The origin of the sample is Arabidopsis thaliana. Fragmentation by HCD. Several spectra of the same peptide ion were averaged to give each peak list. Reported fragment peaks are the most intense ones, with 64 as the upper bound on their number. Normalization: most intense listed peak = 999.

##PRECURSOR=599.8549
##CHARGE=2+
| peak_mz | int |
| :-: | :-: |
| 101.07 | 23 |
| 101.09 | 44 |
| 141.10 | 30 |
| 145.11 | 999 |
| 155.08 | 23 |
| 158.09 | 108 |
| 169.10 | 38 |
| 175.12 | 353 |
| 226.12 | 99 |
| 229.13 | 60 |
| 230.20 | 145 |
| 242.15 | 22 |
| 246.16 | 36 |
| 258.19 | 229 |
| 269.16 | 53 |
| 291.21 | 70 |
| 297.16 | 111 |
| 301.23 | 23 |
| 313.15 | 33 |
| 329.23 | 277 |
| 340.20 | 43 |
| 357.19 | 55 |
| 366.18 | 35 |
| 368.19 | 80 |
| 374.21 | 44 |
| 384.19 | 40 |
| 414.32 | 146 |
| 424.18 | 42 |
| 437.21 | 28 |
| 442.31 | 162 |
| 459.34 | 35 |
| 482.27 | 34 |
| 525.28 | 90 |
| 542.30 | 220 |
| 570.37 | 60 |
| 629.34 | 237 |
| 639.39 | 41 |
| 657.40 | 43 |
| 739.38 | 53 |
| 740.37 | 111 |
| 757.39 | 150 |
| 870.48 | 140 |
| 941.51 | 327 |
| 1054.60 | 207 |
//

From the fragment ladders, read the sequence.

The uncharged mass of the precursor at m/z 599.8549 (2+) is 1197.695 Da.

y ions read from the C-terminal end; the starting point is water plus a proton (19.018):
y1 175.12: +156.10 = R
y2 246.16: +71.04 = A
y? 374.21: +128.05 = a gap, perhaps Q, or A + G
y? 542.30: +168.09 = a gap, perhaps A + P
y? 629.34: +87.04 = S
y? 757.39: +128.05 = Q
y? 870.48: +113.09 = L/I
y? 941.51: +71.03 = A
What remains between the final y ion and the whole peptide (MH+)? 257.19 = L/I with the terminal +144.10

Beginning at a proton (1.007), read the b ions from the N-terminus:
b1 258.19: +257.18 = L/I with the terminal +144.10
b2 329.23: +71.04 = A
b3 442.31: +113.08 = L/I
b4 570.37: +128.06 = Q
b5 657.40: +87.03 = S

Result: (itraq4)-LALQS(168.09 Da)(128.05 Da)AR, incomplete where a mass is shown. Mass does not tell L from I, so L stands for either.

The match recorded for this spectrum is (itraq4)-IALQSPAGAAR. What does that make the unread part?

Gap 168.09 -> PA (168.090)
Gap 128.05 -> GA (128.059)
Total: 1197.695 Da calculated, 1197.695 Da from the precursor.

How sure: 0.99
Fragment annotation: [(145.11, "cleaved tag"), (175.12, "y1"), (941.51, "y10"), (329.23, "b2"), (629.34, "y7"), (258.19, "b1"), (542.30, "y6"), (442.31, "b3"), (757.39, "y8"), (414.32, "a3"), (230.20, "a1"), (870.48, "y9"), (740.37, "y8-NH3"), (297.16, "int(PAGA)"), (158.09, "y1-NH3"), (226.12, "int(PAG)"), (525.28, "y6-NH3"), (368.19, "int(PAGAA)"), (570.37, "b4"), (229.13, "y2-NH3"), (357.19, "y4-NH3"), (739.38, "y8-H2O"), (374.21, "y4"), (657.40, "b5"), (639.39, "b5-H2O"), (384.19, "int(QSPA)"), (169.10, "int(PA)"), (246.16, "y2"), (313.15, "int(QSP)"), (141.10, "int(PA-CO)"), (101.07, "Q immonium"), (301.23, "a2"), (242.15, "int(LQ)")]